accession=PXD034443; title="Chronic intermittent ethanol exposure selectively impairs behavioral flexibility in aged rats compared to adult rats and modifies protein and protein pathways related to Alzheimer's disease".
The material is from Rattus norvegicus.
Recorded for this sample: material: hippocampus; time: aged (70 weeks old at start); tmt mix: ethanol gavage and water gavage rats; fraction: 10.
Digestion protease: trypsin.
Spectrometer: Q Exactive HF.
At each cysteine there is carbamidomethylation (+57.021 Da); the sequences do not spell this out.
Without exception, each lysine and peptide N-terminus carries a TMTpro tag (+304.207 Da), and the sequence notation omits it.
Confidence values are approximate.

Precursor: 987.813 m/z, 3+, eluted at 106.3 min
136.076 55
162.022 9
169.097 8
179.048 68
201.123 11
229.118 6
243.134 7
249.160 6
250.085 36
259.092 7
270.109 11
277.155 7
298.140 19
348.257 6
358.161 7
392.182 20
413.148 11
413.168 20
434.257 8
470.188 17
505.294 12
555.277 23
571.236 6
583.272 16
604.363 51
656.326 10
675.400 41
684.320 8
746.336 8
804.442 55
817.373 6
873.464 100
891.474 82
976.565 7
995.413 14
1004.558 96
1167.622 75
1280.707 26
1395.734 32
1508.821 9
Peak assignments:
179.048  y1
250.085  y2
413.148  y3
995.413  y9
434.257  b1
505.294  b2
604.363  b3
675.400  b4
804.442  b5
891.474  b6
1004.558  b7
1167.622  b8
1280.707  b9
1395.734  b10
1508.821  b11
873.464  b6-H2O
976.565  a7
169.097  internal-PA
201.123  internal-SL
229.118  internal-LD
243.134  internal-LE
249.160  internal-LY-CO
259.092  internal-EE
277.155  internal-LY
298.140  internal-PAE
358.161  internal-DLE
392.182  internal-YLD
413.168  internal-PAED
470.188  internal-PAEDG
583.272  internal-PAEDGI
136.076  imm. Y
Best hit: EAVAESLYLDLEEVTPAEDGIYAC
Est. probability: 99%
Chemical formula: C124[13C]7H202N26[15N]2O47S; Monoisotopic mass: 2960.4173 Da; Intensity explained: 91%; Backbone bonds with an ion: 15 of 23; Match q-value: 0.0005; Taxon: Rattus norvegicus; Cleavage: one end was not made by the enzyme; Order not shown by the fragments: E12-T15, P16-I21